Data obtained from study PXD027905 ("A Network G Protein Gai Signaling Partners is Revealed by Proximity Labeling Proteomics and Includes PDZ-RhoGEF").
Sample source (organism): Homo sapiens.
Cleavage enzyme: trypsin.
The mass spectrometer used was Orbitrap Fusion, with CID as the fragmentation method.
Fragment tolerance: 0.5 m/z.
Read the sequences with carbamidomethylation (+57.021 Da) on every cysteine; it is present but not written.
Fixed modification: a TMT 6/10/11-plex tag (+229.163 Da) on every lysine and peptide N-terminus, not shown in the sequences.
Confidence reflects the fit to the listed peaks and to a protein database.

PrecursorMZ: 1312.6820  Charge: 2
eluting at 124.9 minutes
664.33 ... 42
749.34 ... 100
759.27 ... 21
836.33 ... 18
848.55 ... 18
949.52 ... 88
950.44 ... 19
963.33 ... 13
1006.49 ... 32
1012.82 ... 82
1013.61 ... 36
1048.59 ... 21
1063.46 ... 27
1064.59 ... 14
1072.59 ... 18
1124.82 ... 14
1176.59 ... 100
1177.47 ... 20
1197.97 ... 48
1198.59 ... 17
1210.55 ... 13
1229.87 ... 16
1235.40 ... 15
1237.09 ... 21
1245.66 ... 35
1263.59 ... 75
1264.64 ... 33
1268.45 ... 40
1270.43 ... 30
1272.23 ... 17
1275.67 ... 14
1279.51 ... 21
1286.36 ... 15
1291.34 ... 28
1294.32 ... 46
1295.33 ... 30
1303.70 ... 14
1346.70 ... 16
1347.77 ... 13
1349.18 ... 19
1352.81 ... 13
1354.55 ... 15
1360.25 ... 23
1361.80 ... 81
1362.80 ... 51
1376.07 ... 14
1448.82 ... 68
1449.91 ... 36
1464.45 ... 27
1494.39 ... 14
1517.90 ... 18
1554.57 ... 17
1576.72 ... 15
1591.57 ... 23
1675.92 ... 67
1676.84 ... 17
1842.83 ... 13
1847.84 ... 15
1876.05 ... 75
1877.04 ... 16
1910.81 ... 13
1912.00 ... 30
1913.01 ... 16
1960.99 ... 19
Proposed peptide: SESTDSLGGLSPSEVTAIQCK - 99%
PTMs: only the fixed ones
Mass error: +3.0 ppm
Bond coverage: 12 of 20
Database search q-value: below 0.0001
Taxon: Homo sapiens
Precursor neutral mass: 2623.349 Da
Order not shown by the fragments: S1-D5, P12-E14, Q19-K21
Assignments: 664.33 [y3] | 848.55 [y5] | 949.52 [y6] | 1048.59 [y7] | 1361.80 [y10] | 1448.82 [y11] | 1675.92 [y14] | 1876.05 [y16] | 749.34 [b5] | 836.33 [b6] | 1006.49 [b8] | 1063.46 [b9] | 1176.59 [b10] | 1263.59 [b11] | 1576.72 [b14] | 1847.84 [b17] | 1960.99 [b18] | 1245.66 [b11-H2O] | 1303.70 [parent-H2O 2+] | 950.44 [y6 iso1] | 1064.59 [b9 iso1] | 1177.47 [b10 iso1] | 1362.80 [y10 iso1] | 1449.91 [y11 iso1] | 1676.84 [y14 iso1] | 1877.04 [y16 iso1]